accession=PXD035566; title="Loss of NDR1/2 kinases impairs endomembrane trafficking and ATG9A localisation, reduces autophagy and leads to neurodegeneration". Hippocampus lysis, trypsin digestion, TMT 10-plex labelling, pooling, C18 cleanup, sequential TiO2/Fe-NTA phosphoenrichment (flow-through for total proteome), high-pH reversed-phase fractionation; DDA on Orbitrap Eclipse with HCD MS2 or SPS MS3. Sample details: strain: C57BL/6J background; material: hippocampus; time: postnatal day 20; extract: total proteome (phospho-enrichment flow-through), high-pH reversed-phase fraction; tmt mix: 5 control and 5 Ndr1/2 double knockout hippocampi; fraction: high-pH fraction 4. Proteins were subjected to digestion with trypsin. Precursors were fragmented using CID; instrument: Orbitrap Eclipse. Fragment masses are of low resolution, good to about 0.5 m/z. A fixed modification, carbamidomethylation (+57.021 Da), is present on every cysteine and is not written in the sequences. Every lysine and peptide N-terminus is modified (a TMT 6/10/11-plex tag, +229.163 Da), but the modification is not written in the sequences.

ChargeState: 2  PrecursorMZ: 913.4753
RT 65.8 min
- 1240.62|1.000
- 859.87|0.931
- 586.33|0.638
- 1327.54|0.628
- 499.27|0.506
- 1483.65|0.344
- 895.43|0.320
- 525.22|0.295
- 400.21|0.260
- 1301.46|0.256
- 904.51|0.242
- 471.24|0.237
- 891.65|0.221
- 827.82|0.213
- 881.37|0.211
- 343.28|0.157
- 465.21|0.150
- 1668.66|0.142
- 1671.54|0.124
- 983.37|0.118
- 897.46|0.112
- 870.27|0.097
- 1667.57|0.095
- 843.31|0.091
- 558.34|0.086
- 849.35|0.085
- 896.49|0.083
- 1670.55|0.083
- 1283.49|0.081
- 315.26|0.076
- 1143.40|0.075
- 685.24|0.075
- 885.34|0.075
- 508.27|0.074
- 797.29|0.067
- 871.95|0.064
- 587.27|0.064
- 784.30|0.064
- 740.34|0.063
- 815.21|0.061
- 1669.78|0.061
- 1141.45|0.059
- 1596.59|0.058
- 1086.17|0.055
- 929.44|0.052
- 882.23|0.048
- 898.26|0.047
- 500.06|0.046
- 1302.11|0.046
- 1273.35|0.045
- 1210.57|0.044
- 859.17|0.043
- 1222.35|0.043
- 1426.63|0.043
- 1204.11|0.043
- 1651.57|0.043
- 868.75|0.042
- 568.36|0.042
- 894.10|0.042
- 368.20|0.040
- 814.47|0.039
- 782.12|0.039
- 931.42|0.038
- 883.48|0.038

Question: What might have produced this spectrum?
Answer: LGVSPGGDAGTCPPVGR 99%

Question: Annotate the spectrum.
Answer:
y(5) 525.22
y(6) +C 685.24
y(8) +GT 843.31
y(12) 1143.40
y(13) +P 1240.62
y(14) +S 1327.54
y(15) +V 1426.63
y(16) +G 1483.65
b(1) +L 343.28
b(2) +G 400.21
b(3) +V 499.27
b(4) +S 586.33
b(6) +PG 740.34
b(7) +G 797.29
b(9) +DA 983.37
b(11) +GT 1141.45
b(12) +C 1301.46
y(5)-NH3 508.27
y(9)-NH3 897.46
b(4)-H2O 568.36
b(12)-H2O 1283.49
a(1) 315.26
a(3) 471.24
a(4) 558.34
prec-H2O++ 904.51
b(4) 13C 587.27
y(9)-NH3 13C 898.26

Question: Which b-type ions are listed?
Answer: b1, b2, b3, b4, b6, b7, b9, b11 and b12.

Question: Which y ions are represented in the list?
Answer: y5, y6, y8, y12, y13, y14, y15 and y16.

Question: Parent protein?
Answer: Cortactin-binding protein 2 (Cttnbp2, B9EJA2), residues 507 to 523.

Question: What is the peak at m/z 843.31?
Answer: Ion: y(8). m/z: 843.31. Corresponds to the last 8 residues (GTCPPVGR), charge 1+.